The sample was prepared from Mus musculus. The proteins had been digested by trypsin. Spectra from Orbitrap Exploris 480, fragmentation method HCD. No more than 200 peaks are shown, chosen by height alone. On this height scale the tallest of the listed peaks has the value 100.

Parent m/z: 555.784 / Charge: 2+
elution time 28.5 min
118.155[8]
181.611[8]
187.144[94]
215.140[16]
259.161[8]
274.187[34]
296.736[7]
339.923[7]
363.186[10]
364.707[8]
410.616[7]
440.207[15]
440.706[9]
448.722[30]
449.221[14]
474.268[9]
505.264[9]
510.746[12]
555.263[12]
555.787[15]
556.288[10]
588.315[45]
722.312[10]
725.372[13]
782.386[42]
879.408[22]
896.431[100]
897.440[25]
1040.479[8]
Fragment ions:
a2	187.144
b2	215.140
y2	274.187
y6++	363.186
y8-NH3++	440.207
y8-NH3++ isotope	440.706
y8++	448.722
y8++ isotope	449.221
y4	474.268
y9++	505.264
precursor++	555.787
precursor++ isotope	556.288
y5	588.315
y6	725.372
y7	782.386
y8-NH3	879.408
y8	896.431
y8 isotope	897.440
Top candidate: TINGHNAEVR
Confidence: almost certain, 99%
Molecular formula: C45H75N17O16 | Backbone bonds with an ion: 7 of 9 | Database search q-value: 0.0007 | Observed mass: 1109.553 Da | Termini: one end was not made by the enzyme | Residues the ladder does not order: A7-E8, V9-R10